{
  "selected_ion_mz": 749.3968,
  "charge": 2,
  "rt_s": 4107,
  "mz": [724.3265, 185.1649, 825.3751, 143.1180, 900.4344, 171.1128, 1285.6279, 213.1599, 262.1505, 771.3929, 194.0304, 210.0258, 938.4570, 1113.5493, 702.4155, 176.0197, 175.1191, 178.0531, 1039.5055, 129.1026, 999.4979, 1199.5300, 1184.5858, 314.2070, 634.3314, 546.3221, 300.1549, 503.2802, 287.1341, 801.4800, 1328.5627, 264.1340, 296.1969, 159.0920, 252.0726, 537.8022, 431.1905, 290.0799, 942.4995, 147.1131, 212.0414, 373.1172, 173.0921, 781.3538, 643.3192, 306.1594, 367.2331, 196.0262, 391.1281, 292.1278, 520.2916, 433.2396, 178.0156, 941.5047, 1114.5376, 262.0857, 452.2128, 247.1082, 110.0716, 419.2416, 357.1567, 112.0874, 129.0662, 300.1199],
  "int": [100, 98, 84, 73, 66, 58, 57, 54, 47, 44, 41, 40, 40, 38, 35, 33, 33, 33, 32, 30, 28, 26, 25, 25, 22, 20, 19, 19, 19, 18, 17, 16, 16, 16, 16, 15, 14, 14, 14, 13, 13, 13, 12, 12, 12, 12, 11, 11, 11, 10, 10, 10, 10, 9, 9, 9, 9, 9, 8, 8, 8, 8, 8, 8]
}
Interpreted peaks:
mz,ion
175.1191,y1 +R
306.1594,y2 +M
419.2416,y3 +L
520.2916,y4 +T
634.3314,y5 +N
771.3929,y6 +H
900.4344,y7 +E
999.4979,y8 +V
1113.5493,y9 +N
1184.5858,y10 +A
1285.6279,y11 +T
643.3192,y11^2
213.1599,b2 +VI
314.2070,b3 +T
296.1969,b3-18
367.2331,b4-18
185.1649,a2
287.1341,internal TAN
110.0716,H immonium
112.0874,R-17 immonium
Rank 1: VITANVEHNTLMR (99%)
Modifications: none; Chemical formula: C63H108N20O20S; Intensity explained: 36%; From protein: Major vault protein-like protein (LtaPh_2102200, A0A640KGN1); Protein positions: 551-563
Probably mixed in: AVEC(cam)TITPYSDSR [z=2] - b2 171.1128, y2 262.1505, b3 300.1549, y6 724.3265, y7 825.3751, y8 938.4570, y9 1039.5055, y10 1199.5300

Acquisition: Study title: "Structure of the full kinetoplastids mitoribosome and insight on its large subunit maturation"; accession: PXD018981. Species in the dataset: Leishmania tarentolae and Trypanosoma cruzi cruzi. The protease here was trypsin. MS/MS on Q Exactive, fragmentation by HCD.